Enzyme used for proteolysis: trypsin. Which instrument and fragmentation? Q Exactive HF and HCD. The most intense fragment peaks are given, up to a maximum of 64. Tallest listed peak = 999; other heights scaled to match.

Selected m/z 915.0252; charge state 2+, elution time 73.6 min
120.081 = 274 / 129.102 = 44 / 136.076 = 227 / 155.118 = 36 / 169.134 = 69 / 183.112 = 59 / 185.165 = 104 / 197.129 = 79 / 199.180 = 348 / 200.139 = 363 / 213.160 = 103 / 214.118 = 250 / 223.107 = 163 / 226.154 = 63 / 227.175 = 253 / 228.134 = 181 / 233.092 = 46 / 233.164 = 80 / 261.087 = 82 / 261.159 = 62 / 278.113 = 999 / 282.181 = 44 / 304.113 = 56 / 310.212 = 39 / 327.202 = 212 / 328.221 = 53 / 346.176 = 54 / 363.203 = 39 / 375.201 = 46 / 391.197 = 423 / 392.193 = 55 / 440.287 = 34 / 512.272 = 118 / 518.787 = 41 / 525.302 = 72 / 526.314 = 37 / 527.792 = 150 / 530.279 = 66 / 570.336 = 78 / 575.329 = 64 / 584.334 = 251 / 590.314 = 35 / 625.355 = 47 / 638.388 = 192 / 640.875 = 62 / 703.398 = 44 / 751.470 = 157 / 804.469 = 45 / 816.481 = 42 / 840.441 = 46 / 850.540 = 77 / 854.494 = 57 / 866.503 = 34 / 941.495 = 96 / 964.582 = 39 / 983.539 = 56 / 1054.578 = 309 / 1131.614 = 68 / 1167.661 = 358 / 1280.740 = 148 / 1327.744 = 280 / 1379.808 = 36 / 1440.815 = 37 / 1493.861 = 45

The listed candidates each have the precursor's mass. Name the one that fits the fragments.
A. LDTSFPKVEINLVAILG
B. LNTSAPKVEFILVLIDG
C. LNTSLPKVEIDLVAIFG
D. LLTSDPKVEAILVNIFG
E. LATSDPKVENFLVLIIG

D
Counting the matched b and y ions gives 0 for A, 1 for B, 3 for C, 14 for D and 1 for E.

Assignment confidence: 99%
Interpreted peaks: {"immonium F": 120.081, "a2+": 199.180, "y2+": 223.107, "b2+": 227.175, "int. TSD": 304.113, "b3-H2O+": 310.212, "int. LVN": 327.202, "b3+": 328.221, "int. NIF": 375.201, "int. ILVN": 440.287, "b5-H2O+": 512.272, "b10-H2O++": 518.787, "int. PKVEA": 525.302, "b10++": 527.792, "b5+": 530.279, "b11-H2O++": 575.329, "b11++": 584.334, "int. PKVEAI": 638.388, "b12++": 640.875, "b8+": 854.494, "b9+": 983.539, "b10+": 1054.578, "b11+": 1167.661, "b12+": 1280.740, "b13+": 1379.808, "b14+": 1493.861}